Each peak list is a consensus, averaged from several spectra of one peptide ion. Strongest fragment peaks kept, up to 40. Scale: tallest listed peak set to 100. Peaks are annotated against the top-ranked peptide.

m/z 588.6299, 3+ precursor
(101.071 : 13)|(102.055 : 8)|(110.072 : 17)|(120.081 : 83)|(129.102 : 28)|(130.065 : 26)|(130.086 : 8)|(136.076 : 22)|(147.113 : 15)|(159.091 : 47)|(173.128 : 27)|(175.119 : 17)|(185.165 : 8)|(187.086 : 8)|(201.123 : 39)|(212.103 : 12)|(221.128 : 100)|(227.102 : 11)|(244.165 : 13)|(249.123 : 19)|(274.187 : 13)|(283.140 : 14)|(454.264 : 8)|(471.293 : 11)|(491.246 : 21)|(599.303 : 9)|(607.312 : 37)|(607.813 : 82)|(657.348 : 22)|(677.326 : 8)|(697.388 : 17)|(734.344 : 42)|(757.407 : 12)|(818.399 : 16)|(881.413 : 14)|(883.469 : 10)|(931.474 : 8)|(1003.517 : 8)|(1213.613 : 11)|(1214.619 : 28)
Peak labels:
ion	m/z
y1	147.113
y4	491.246
y5	677.326
y6	734.344
y7	881.413
y13^2	818.399
b4	471.293
b6	697.388
b7	883.469
y1-H2O	129.102
y1-NH3	130.086
y2-NH3^2	130.065
b4-NH3	454.264
imm(Q)	101.071
imm(E)	102.055
imm(F)	120.081
imm(W)	159.091
Potential peptides:
1) KLTQPEWFGWSQEK [secure, 99%]
Bonds covered: 8 of 13; Species: Escherichia coli; Order not fixed by the main ion series: L2-Q4, P5-E6, S11-E13

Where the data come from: The sample was prepared from Escherichia coli. MS/MS fragmentation: HCD.